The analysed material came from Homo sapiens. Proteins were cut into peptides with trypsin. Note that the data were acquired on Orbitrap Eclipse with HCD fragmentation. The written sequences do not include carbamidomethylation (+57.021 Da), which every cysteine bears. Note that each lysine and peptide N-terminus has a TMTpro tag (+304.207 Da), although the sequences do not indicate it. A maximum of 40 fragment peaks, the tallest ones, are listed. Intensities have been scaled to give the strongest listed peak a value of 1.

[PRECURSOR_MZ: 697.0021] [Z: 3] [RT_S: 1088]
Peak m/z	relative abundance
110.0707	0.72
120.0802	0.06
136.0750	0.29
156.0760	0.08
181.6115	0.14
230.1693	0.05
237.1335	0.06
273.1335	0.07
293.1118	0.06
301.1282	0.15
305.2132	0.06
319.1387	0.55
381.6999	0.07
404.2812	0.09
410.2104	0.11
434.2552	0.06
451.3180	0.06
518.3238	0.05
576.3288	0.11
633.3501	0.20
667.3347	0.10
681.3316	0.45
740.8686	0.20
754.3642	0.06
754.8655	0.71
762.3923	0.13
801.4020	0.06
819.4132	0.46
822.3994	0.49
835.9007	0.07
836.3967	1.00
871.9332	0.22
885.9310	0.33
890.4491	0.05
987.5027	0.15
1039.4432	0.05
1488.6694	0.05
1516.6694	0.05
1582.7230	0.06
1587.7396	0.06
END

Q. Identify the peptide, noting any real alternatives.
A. VNDQEGREEFYVHY (confidence 85%); alternatively VNDEQGREEFYVHY (confidence 10%)
The order of two neighbouring residues is in doubt.

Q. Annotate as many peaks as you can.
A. 319.1387 [y2 +HY] | 404.2812 [b1 +V] | 518.3238 [b2 +N] | 633.3501 [b3 +D] | 890.4491 [b5 +QE] | 681.3316 [b9^2+] | 754.8655 [b10^2+ +F] | 836.3967 [b11^2+ +Y] | 885.9310 [b12^2+ +V] | 301.1282 [y2-18] | 237.1335 [internal VH] | 110.0707 [H immonium] | 120.0802 [F immonium] | 136.0750 [Y immonium] | 305.2132 [tag ion]

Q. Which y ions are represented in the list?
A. y2.

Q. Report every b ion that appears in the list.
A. b1, b2, b3, b5, b9, b10, b11 and b12.